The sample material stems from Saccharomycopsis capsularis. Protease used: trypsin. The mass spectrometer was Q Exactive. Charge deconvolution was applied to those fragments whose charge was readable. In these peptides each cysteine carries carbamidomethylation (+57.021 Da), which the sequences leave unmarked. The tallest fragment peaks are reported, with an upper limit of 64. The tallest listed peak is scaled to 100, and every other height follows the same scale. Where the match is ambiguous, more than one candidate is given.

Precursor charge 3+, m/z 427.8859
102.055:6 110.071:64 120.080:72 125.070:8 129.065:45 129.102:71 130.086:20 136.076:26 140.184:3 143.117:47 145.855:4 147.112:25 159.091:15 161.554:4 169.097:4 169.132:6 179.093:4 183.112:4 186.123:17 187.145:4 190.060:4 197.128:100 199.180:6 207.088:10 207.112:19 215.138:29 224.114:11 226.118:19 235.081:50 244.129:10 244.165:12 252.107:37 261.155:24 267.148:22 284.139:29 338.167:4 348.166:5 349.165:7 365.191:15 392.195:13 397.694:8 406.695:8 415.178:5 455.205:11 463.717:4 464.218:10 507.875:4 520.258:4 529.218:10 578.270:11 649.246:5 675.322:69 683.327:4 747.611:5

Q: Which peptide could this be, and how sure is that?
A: EIINHPWMNK (prob. 0.99)

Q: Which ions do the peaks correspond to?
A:
102.055: a1
110.071: imm. H
129.102: y1-H2O
130.086: y1-NH3
147.112: y1
159.091: imm. W
215.138: a2
244.129: y2-NH3
261.155: y2
338.167: y5++
365.191: internal-INH
392.195: y3
406.695: y6++
415.178: internal-PWM
455.205: y7-NH3++
463.717: y7++
520.258: y8++
529.218: internal-PWMN
578.270: y4
675.322: y5